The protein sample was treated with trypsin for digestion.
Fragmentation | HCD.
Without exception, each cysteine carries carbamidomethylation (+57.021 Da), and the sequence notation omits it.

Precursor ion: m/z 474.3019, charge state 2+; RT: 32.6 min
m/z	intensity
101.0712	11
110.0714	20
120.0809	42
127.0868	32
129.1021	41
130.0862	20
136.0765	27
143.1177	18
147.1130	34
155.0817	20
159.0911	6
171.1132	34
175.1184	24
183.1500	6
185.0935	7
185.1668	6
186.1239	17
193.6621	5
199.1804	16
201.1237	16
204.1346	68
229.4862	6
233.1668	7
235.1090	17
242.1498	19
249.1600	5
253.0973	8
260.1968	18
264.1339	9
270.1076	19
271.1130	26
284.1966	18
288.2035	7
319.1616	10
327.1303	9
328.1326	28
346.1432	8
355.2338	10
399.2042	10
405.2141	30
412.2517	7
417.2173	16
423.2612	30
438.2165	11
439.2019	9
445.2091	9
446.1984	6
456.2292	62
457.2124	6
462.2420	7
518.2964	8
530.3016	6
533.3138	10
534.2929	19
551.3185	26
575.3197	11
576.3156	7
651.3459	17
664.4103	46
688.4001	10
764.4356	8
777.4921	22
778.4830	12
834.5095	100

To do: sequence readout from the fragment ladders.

Precursor (2+) at m/z 474.3019: neutral mass 946.589 Da.

Reading from the C-terminal end, the y series starts at water plus a proton (19.018):
y1 147.1130: +128.0952 = K
y2 260.1968: +113.0838 = L/I
y3 423.2612: +163.0644 = Y
y4 551.3185: +128.0573 = Q
y5 664.4103: +113.0918 = L/I
y6 777.4921: +113.0818 = L/I
y7 834.5095: +57.0174 = G
From the final y ion to the whole peptide (MH+): 113.09 = L/I

The b-ion series, read from the N-terminus, with a start of 1.007 (one proton):
b2 171.1132: +170.1059 = a gap that fits A + V, or G + L/I (order open)
b3 284.1966: +113.0834 = L/I
b ion 688.4001: +404.2035 = a gap, not read here
Going from the last b ion to the whole peptide (MH+ minus water): 241.19 = a gap that fits K + L/I (order open)

The matched peptide is IGLIQYIK, calculated mass 946.585 Da. The mass differences alone cannot distinguish L from I.

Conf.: confident
Fragment ions: y7 = 834.51 | y5 = 664.41 | y1-H2O = 129.10 | y1 = 147.11 | b2 = 171.11 | y3 = 423.26 | int(IQY) = 405.21 | immonium Y = 136.08 | y4 = 551.32 | y6 = 777.49 | y1-NH3 = 130.09 | y4-NH3 = 534.29 | a2 = 143.12 | y2 = 260.20 | b3 = 284.20 | immonium Q = 101.07 | b6 = 688.40 | int(LIQ) = 355.23 | int(LIQY) = 518.30